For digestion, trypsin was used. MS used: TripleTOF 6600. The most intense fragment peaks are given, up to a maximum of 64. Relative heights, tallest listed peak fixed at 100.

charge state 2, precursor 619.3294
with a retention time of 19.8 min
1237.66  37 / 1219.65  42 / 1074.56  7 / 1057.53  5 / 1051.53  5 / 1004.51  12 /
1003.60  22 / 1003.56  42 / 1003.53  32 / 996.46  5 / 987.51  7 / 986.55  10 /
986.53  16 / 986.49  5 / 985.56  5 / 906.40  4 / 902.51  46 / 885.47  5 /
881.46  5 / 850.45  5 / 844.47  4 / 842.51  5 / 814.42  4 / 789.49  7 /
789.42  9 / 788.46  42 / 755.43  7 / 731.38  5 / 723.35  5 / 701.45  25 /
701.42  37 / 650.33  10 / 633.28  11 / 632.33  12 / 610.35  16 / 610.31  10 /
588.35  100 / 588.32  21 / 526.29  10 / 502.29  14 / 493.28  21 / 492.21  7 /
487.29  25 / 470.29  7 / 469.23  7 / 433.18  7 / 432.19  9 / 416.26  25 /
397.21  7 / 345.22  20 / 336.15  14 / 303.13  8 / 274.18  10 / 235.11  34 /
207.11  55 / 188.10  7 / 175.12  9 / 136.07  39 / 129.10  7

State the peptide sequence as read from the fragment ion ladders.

The precursor at m/z 619.3294, charge 2+, has a neutral mass of 1236.644 Da.

y ladder (C-terminus first), start = water + proton (19.018):
y1 175.12: +156.10 = R
y2 274.18: +99.06 = V
y3 345.22: +71.04 = A
y4 416.26: +71.04 = A
y5 487.29: +71.03 = A
y6 588.35: +101.06 = T
y7 701.42: +113.07 = L/I
y8 788.46: +87.04 = S
y9 902.51: +114.05 = N
y10 1003.56: +101.05 = T
Intact peptide (MH+) less the final y ion: 234.09 = a gap that could be A + Y, or F + S

Stepping through the b ions from the N-terminus, beginning from a proton (1.007):
b2 235.11: +234.10 = a gap that could be A + Y, or F + S, or H + P
b3 336.15: +101.04 = T
b 650.33: +314.18 = a gap that could be K + W

That gives <gap 234.10>TNSLTAAAVR; these steps do not settle the rest. L is written for L/I.

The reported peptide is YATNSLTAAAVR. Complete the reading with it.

The gap of 234.10 is YA, calculated 234.100.
Calculated mass 1236.646 Da; observed 1236.644 Da.

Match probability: 99%
Marked peaks: 175.12 (y1); 274.18 (y2); 345.22 (y3); 416.26 (y4); 487.29 (y5); 588.35 (y6); 701.42 (y7); 788.46 (y8); 902.51 (y9); 1003.56 (y10); 502.29 (y10^2); 1074.56 (y11); 235.11 (b2); 336.15 (b3); 650.33 (b6); 470.29 (y5-NH3); 885.47 (y9-NH3); 985.56 (y10-H2O); 986.53 (y10-NH3); 493.28 (y10-H2O^2); 1057.53 (y11-NH3); 432.19 (b4-H2O); 433.18 (b4-NH3); 632.33 (b6-H2O); 633.28 (b6-NH3); 207.11 (a2); 610.31 (parent-H2O^2); 1237.66 (parent); 303.13 (int TNS); 136.07 (imm Y)